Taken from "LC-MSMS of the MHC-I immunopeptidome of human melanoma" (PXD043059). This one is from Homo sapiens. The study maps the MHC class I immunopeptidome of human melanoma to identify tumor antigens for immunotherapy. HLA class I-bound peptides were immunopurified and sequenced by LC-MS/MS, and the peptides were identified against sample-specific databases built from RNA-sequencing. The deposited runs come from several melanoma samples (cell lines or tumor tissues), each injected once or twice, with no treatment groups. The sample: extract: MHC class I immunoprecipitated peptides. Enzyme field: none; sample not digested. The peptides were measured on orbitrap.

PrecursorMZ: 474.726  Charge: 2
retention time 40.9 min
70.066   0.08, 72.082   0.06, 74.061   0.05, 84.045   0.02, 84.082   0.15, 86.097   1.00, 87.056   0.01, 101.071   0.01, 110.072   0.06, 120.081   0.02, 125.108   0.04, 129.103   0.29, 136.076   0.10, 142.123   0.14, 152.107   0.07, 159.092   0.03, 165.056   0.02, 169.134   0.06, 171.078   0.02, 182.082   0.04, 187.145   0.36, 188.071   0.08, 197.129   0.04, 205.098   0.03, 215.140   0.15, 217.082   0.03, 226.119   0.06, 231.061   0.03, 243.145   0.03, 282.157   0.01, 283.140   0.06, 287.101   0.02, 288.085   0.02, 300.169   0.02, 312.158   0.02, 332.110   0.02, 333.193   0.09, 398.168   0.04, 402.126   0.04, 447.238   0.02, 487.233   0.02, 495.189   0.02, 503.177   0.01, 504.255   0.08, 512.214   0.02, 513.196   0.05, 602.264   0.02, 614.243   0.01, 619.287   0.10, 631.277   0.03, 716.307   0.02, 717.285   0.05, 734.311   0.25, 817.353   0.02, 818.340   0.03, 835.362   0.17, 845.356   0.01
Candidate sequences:
1. LTDDGNKW (99%)
PTMs: none
Matched intensity: 67%
Bond coverage: 7 of 7
Protein's organism: Homo sapiens
Neutral mass: 947.437 Da
Explained peaks:
y1: 205.098
y2: 333.193
y3: 447.238
y4: 504.255
y5: 619.287
y6: 734.311
y7: 835.362
b2: 215.140
y4-NH3: 487.233
y5-NH3: 602.264
y6-H2O: 716.307
y6-NH3: 717.285
y7-H2O: 817.353
y7-NH3: 818.340
b2-H2O: 197.129
b3-H2O: 312.158
a2: 187.145
int(TD): 217.082
int(DD): 231.061
int(NK): 243.145
int(DGN): 287.101
int(DDG): 288.085
int(GNK): 300.169
int(TDD): 332.110
int(DDGN): 402.126
imm. T: 74.061
imm. K-NH3: 84.082
imm. L/I: 86.097
imm. N: 87.056
imm. W: 159.092